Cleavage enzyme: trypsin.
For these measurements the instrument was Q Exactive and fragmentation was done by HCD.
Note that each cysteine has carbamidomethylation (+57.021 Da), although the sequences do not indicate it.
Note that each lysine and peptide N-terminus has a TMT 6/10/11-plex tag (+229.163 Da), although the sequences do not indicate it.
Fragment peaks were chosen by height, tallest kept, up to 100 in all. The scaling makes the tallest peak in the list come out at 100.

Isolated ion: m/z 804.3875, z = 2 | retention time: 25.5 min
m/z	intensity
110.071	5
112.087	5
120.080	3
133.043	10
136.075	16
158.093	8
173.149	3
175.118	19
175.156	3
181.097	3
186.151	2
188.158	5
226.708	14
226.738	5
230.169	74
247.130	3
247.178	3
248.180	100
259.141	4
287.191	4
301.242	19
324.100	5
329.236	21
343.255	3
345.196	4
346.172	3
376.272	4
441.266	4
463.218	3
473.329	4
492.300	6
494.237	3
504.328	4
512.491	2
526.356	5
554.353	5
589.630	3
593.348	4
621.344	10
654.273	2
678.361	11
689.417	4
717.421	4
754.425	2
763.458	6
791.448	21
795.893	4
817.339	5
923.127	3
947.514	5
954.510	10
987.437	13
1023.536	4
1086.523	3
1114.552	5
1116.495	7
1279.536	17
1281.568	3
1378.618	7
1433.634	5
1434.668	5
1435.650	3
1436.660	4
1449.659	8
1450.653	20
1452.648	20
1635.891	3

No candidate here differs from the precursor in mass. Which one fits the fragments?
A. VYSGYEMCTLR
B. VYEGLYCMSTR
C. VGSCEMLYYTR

Option B. Looking at matched b and y ions, we get 6 for A, 15 for B and 4 for C.

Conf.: near certain, 99%
What each peak is:
230.169  tag ion
329.236  b1
791.448  b5
175.118  y1
301.242  a1
1279.536  y10
136.075  imm Y
987.437  y8
678.361  b4
954.510  b6
621.344  b3
133.043  imm C(cam)
158.093  y1-NH3
1116.495  y9
492.300  b2
763.458  a5
1433.634  b10
817.339  y6
112.087  imm R-NH3
1114.552  b7
593.348  a3
259.141  y2-NH3
463.218  int. YEGL
346.172  y3-NH3
494.237  y4
654.273  y5